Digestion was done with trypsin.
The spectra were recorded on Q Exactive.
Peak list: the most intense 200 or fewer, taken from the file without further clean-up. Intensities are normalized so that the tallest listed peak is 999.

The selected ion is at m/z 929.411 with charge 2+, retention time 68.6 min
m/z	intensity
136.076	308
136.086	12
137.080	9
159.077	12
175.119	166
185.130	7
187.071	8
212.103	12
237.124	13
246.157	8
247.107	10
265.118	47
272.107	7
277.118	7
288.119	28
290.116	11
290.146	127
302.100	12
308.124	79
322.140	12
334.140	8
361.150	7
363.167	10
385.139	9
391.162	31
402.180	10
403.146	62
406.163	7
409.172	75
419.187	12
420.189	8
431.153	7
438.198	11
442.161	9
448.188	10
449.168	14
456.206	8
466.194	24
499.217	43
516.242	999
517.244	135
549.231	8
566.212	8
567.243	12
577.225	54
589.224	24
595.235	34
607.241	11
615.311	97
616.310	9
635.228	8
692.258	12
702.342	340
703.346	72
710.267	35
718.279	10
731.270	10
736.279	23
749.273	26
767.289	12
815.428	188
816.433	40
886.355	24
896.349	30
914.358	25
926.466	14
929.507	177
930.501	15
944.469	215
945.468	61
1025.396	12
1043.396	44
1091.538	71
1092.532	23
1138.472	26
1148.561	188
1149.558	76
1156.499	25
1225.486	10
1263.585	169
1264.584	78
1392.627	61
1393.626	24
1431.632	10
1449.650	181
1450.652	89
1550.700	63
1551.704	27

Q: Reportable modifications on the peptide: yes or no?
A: None.

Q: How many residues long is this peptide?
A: 17 amino acid residues.

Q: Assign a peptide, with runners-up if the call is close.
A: SGYTGEDGFEISVPEDR 99%

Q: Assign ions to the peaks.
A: 175.119 [y1 +R], 290.146 [y2 +D], 419.187 [y3 +E], 516.242 [y4 +P], 615.311 [y5 +V], 702.342 [y6 +S], 815.428 [y7 +I], 944.469 [y8 +E], 1091.538 [y9 +F], 1148.561 [y10 +G], 1263.585 [y11 +D], 1392.627 [y12 +E], 1449.650 [y13 +G], 1550.700 [y14 +T], 308.124 [b3 +SGY], 409.172 [b4 +T], 466.194 [b5 +G], 595.235 [b6 +E], 710.267 [b7 +D], 767.289 [b8 +G], 914.358 [b9 +F], 1043.396 [b10 +E], 499.217 [y4-17], 926.466 [y8-18], 1431.632 [y13-18], 290.116 [b3-18], 391.162 [b4-18], 448.188 [b5-18], 577.225 [b6-18], 692.258 [b7-18], 749.273 [b8-18], 896.349 [b9-18], 1138.472 [b11-18], 438.198 [a5], 567.243 [a6], 886.355 [a9], 159.077 [internal-TG], 187.071 [internal-GE], 237.124 [internal-YT-28], 247.107 [internal-YT-18], 265.118 [internal-YT], 277.118 [internal-FE], 288.119 [internal-TGE], 302.100 [internal-GED], 322.140 [internal-GYT], 334.140 [internal-GFE], 403.146 [internal-TGED], 449.168 [internal-EDGF], 136.076 [imm(Y)], 137.080 [imm(Y)+i], 517.244 [y4+i], 616.310 [y5+i], 703.346 [y6+i], 816.433 [y7+i], 945.468 [y8+i], 1092.532 [y9+i], 1149.558 [y10+i], 1264.584 [y11+i], 1393.626 [y12+i], 1450.652 [y13+i], 1551.704 [y14+i]